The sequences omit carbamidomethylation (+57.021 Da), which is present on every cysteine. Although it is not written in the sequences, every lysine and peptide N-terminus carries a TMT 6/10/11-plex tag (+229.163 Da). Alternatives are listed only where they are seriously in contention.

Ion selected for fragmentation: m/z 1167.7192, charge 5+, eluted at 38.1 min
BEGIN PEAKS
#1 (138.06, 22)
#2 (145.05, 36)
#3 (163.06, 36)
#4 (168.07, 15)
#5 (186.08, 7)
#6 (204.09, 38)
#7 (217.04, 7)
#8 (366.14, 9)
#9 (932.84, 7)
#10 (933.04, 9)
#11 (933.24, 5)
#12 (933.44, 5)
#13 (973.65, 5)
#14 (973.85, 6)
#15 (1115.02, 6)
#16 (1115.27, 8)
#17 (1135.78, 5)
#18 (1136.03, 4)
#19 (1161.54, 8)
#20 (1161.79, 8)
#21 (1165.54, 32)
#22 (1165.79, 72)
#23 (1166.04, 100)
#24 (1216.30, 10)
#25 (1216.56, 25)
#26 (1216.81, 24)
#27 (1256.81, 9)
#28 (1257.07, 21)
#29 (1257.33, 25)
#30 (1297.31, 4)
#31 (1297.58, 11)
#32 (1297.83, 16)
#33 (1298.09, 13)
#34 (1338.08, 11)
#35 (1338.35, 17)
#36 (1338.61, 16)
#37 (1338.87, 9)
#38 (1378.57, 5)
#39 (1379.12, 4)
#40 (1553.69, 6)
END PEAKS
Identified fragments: nothing assigned
Assignment: unknown
Neutral mass: 5833.560 Da

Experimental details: Species sampled: Rattus norvegicus. Conditions of this sample: material: adenohypophysis; multiplexed conditions: negative control and GnRH (gonadorelin) treated. Proteins were proteolysed with trypsin. Precursors were fragmented using HCD; instrument: Q Exactive HF.